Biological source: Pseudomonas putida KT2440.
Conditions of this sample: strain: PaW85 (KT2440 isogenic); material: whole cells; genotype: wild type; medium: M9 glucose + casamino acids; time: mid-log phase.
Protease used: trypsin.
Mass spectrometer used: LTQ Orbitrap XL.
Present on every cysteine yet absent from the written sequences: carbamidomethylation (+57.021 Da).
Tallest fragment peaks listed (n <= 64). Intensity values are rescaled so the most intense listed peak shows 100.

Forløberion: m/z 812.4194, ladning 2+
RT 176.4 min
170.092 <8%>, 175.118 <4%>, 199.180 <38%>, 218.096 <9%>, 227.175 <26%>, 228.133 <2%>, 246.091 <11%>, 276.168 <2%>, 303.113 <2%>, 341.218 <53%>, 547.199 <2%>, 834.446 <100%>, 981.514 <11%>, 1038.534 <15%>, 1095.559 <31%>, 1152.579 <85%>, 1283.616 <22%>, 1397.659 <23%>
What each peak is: 175.118 = y1 | 276.168 = y2 | 834.446 = y7 | 981.514 = y8 | 1038.534 = y9 | 1095.559 = y10 | 1152.579 = y11 | 1283.616 = y12 | 1397.659 = y13 | 227.175 = b2 | 341.218 = b3 | 199.180 = a2 | 218.096 = NM-CO internal | 228.133 = IN internal | 246.091 = NM internal | 303.113 = NMG internal
Possible identities:
1) LINMGGGFPANYITR [confident]
Mods: none
Bond coverage: 9 of 14
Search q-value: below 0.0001
Taxon: Pseudomonas putida
Precursor neutral mass: 1622.824 Da